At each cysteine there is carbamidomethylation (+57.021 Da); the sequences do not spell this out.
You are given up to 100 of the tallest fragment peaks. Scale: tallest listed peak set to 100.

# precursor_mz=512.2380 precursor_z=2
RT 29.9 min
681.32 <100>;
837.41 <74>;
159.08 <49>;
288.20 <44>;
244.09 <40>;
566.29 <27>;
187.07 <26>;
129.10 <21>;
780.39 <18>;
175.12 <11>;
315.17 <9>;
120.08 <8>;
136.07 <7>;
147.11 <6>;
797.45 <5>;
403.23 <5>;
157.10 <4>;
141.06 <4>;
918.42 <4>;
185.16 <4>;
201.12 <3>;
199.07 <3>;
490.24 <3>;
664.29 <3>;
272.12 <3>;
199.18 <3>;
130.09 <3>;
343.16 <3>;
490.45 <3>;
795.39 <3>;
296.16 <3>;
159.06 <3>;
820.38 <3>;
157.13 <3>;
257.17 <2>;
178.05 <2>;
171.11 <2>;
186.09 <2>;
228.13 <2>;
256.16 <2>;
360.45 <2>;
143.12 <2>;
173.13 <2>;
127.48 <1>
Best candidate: DAGVDYDLR (99%)
Monoisotopic mass: 1022.4669 Da; Matched intensity: 85%; Bonds covered: 7 of 8; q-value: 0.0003; Observed mass: 1022.461 Da; Order not shown by the fragments: D1-A2
Peak identities: y1 at 175.12 | y2 at 288.20 | y3 at 403.23 | y4 at 566.29 | y5 at 681.32 | y6 at 780.39 | y7 at 837.41 | b2 at 187.07 | b3 at 244.09 | b4 at 343.16 | y5-NH3 at 664.29 | y7-NH3 at 820.38 | a2 at 159.08 | a4 at 315.17 | int. GV-CO at 129.10 | int. GV at 157.10 | int. AGV at 228.13 | int. GVD at 272.12 | immonium Y at 136.07

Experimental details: Enzymatic digestion was performed using trypsin. Peptides were fragmented with HCD and the spectra were recorded on LTQ Orbitrap Elite.